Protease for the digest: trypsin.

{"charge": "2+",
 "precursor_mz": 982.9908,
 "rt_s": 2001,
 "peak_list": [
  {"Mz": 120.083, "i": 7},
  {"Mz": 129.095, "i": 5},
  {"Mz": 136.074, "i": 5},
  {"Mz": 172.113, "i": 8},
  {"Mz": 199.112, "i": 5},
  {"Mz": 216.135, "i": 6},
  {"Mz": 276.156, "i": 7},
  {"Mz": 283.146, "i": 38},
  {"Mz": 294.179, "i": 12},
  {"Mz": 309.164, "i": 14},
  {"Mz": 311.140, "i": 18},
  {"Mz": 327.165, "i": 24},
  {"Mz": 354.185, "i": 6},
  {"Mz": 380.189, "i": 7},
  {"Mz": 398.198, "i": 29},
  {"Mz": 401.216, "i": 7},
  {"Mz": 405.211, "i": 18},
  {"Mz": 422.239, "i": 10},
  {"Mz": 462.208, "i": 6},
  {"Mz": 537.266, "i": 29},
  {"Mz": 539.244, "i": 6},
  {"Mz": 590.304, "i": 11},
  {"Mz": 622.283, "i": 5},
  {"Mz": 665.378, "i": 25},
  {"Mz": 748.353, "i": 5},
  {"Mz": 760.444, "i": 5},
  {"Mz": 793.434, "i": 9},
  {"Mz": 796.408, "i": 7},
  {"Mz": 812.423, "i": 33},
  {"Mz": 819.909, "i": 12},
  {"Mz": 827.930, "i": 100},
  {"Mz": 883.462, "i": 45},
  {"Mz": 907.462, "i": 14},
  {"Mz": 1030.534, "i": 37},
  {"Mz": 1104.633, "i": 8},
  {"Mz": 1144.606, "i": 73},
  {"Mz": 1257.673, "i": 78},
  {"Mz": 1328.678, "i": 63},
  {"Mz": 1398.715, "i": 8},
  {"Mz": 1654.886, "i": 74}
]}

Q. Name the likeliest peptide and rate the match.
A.
1) YFPTQALNFAFKDQFK | 99%

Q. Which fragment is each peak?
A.
827.930  y14++
1257.673  y10+
1654.886  y14+
1144.606  y9+
1328.678  y11+
883.462  y7+
283.146  a2+
1030.534  y8+
812.423  y6+
398.198  internal-PTQA
537.266  y4+
665.378  y5+
327.165  internal-PTQ
311.140  b2+
405.211  y3-NH3+
294.179  y2+
422.239  y3+
120.083  imm. F
380.189  a3+
136.074  imm. Y

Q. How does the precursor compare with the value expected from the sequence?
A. The theoretical value, m/z 982.9989, yields a relative error of -8.2 ppm.